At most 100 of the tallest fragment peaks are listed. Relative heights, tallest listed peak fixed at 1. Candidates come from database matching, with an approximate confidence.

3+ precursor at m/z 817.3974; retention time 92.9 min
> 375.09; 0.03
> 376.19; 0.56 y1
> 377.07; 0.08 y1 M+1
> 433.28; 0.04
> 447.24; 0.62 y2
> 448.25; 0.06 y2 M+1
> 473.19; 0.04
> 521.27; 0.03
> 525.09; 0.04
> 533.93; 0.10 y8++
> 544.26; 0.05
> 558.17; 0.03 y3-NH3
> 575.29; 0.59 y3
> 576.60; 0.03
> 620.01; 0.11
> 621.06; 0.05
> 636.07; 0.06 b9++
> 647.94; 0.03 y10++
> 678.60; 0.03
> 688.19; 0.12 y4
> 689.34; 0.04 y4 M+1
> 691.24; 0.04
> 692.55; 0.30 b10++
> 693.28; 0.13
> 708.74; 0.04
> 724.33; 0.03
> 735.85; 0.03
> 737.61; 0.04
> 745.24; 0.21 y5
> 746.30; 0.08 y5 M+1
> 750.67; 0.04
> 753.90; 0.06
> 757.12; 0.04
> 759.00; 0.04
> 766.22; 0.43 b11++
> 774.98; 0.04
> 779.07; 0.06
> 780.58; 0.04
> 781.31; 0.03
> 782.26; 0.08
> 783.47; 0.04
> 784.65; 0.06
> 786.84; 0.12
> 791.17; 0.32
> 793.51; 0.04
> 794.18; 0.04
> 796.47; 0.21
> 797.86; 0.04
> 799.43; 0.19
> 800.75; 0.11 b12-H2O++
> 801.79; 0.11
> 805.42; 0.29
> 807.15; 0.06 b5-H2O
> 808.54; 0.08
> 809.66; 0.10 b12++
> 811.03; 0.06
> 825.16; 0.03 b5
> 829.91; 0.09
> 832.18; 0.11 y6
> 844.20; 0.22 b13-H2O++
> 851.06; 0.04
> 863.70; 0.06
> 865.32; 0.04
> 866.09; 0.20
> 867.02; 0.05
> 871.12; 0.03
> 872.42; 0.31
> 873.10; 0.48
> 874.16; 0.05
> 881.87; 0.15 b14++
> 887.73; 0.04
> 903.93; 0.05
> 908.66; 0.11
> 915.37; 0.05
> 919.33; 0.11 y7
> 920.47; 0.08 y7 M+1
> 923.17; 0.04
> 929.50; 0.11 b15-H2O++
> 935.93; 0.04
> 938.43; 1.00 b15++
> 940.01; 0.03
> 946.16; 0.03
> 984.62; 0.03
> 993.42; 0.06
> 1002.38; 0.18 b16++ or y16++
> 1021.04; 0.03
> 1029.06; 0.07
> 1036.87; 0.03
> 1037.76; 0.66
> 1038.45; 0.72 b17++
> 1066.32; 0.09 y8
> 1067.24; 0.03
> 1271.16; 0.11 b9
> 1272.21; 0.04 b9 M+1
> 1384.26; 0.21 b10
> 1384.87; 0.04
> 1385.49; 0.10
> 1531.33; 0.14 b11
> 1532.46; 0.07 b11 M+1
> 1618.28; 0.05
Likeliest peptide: [TMT6plex]-SMFDDDTDDIFSSGLQAK[TMT6plex]
Confidence in the match: 99%
Alternative assignments: none
PTMs: a TMT 6/10/11-plex tag on the N-terminus and a TMT 6/10/11-plex tag on K18 | Theoretical neutral mass: 2449.1725 Da | Matched intensity: 55% | Bonds covered: 11 of 17 | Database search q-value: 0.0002 | Neutral mass: 2449.170 Da | Residues the ladder does not order: S1-D5, D6-D8

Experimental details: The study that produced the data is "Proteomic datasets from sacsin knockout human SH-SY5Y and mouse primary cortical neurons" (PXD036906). Biological source: Mus musculus. The peptides result from digestion with trypsin. The fragments were produced by CID. The fragment scans are low resolution (about ±0.5 m/z).